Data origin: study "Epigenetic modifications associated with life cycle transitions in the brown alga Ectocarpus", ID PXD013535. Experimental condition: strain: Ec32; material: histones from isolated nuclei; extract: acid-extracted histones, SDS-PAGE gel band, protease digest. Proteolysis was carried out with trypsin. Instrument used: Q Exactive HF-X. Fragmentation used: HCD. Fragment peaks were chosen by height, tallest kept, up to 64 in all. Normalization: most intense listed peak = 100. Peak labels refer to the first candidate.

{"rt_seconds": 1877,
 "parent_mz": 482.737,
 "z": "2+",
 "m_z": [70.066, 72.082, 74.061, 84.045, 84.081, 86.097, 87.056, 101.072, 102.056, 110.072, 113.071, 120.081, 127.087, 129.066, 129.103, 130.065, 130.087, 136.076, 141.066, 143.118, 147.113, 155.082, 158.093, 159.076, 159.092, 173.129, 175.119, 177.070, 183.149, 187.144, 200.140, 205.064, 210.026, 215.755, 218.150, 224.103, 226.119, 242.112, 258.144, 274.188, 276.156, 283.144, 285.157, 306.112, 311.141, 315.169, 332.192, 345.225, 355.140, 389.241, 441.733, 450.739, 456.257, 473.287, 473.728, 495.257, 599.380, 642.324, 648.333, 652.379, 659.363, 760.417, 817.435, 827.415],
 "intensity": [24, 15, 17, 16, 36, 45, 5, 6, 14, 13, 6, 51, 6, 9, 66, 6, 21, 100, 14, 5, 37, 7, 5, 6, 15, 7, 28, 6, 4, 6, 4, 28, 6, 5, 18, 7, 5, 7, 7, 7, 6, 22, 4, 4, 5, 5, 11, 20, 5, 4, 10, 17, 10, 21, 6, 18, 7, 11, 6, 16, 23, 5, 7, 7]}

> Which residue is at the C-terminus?
Arginine, written R.

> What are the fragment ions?
m/z 72.082: immonium V
m/z 74.061: immonium T
m/z 84.045: immonium Q-NH3
m/z 101.072: immonium Q
m/z 141.066: b2-CH4SO
m/z 158.093: y1-NH3
m/z 159.092: immonium W
m/z 175.119: y1
m/z 177.070: a2
m/z 205.064: b2
m/z 242.112: b3-CH4SO
m/z 274.188: y2
m/z 306.112: b3
m/z 345.225: y3
m/z 450.739: parent-CH4SO^2
m/z 456.257: y4-NH3
m/z 473.287: y4
m/z 473.728: parent-H2O^2
m/z 659.363: y5
m/z 760.417: y6
m/z 817.435: y7

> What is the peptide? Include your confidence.
1) M[Oxidation]GTWQAVR (99%)

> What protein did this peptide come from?
Uncharacterized protein (Esi_0008_0060, D7G6W6), residues 275 to 282.

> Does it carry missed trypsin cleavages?
It has none.